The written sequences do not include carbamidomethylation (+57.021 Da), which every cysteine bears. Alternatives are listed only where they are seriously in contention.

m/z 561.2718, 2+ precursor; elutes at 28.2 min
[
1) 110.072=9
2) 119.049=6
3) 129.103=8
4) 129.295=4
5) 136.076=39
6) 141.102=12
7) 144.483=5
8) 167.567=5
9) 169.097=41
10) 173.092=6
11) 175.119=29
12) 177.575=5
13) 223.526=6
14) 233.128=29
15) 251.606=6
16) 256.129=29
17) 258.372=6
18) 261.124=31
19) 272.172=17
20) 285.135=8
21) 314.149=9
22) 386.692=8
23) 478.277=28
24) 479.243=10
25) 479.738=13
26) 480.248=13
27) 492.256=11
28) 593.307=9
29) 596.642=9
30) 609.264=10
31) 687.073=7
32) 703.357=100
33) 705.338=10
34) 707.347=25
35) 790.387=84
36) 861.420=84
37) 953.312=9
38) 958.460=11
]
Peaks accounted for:
mz,ion
175.119,y1
272.172,y2
492.256,y4
703.357,y6
790.387,y7
861.420,y8
958.460,y9
479.738,y9^2+
261.124,b2
386.692,y7-H2O^2+
314.149,b3-H2O
233.128,a2
141.102,internal-PA-CO
169.097,internal-PA
256.129,internal-PAS
136.076,Imm-Y
Top hit: YPASPNGYPR
Estimated probability: 99%
Mods: none
Chemical formula: C51H72N14O15
Bond coverage: 7 of 9
Protein match: Bone morphogenetic protein 5 (BMP5, P22003)
Residues: 116-125
Organism: Homo sapiens
Measured neutral mass: 1120.529 Da

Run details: Organism: Homo sapiens. Method used for fragmentation: HCD.